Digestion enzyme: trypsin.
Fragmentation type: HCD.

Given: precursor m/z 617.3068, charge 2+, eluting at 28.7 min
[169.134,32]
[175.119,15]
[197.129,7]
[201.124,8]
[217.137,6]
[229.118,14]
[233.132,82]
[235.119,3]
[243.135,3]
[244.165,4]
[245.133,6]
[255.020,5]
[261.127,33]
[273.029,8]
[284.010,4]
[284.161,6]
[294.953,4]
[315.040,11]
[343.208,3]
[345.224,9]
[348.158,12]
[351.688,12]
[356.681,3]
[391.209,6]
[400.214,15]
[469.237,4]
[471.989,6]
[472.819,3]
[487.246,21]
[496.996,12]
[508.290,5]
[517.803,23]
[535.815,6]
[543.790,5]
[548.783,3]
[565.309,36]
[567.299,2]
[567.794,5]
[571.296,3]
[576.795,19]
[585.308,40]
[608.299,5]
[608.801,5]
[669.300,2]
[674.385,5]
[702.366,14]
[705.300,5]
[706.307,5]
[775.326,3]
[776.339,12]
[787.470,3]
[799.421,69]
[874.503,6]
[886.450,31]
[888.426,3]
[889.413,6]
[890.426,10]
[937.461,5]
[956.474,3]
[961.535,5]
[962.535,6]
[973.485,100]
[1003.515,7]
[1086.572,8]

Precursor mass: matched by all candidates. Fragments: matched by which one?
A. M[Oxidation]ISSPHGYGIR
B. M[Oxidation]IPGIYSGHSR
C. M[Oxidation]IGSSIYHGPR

Choose A, M[Oxidation]ISSPHGYGIR.

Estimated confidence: 0.99
Peak assignments:
175.119,y1
197.129,b2-CH4SO
201.124,internal-IS
233.132,a2
235.119,internal-PH
261.127,b2
284.161,b3-CH4SO
345.224,y3
348.158,b3
351.688,y6²⁺
400.214,y7²⁺
487.246,y9²⁺
508.290,y4
543.790,y10²⁺
565.309,y5
585.308,precursor-CH4SO²⁺
608.299,precursor-H2O²⁺
608.801,precursor-H2O²⁺ M+1
669.300,b6
702.366,y6
799.421,y7
886.450,y8
973.485,y9
1086.572,y10